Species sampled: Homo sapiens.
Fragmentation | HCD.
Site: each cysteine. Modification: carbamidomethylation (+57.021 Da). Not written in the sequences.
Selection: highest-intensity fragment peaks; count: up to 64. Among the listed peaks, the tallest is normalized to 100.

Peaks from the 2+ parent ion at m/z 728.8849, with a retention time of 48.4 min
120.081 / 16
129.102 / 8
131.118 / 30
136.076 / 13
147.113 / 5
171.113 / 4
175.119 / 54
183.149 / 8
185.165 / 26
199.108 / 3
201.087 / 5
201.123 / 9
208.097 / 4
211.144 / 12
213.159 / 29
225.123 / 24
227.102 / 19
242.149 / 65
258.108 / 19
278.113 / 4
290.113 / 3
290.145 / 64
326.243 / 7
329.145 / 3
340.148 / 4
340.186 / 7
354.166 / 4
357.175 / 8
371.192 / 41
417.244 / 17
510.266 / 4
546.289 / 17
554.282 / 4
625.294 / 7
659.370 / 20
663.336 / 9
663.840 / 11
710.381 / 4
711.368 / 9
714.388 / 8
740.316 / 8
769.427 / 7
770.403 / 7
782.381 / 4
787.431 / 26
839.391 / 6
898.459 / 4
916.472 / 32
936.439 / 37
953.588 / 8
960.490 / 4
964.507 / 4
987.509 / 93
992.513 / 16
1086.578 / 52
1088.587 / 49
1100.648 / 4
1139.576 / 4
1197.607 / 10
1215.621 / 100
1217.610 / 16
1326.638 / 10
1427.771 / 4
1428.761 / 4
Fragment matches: 1215.621 -> y10, 987.509 -> y8, 242.149 -> b2, 175.119 -> y1, 1086.578 -> y9, 371.192 -> b3, 916.472 -> y7, 787.431 -> y6, 225.123 -> b2-NH3, 659.370 -> y5, 258.108 -> internal QE, 546.289 -> y4, 417.244 -> y3, 663.840 -> y11-H2O 2+ 13C, 1197.607 -> y10-H2O, 663.336 -> y11-H2O 2+, 357.175 -> internal QEV, 770.403 -> y6-NH3, 769.427 -> y6-H2O, 201.087 -> internal AE, 898.459 -> y7-H2O, 354.166 -> b3-NH3, 171.113 -> internal VA, 329.145 -> internal AEQ
Shortlist:
#1 LQEVAEQLELER - 0.99
Monoisotopic mass: 1455.7569 Da | Precursor mass error: -1.1 ppm | Intensity explained: 57% | Protein: CCR4-NOT transcription complex subunit 7 (CNOT7, Q9UIV1) | Residues: 209-220 | Neutral mass: 1455.755 Da | Stretches of unproven order: L1-Q2, L10-E11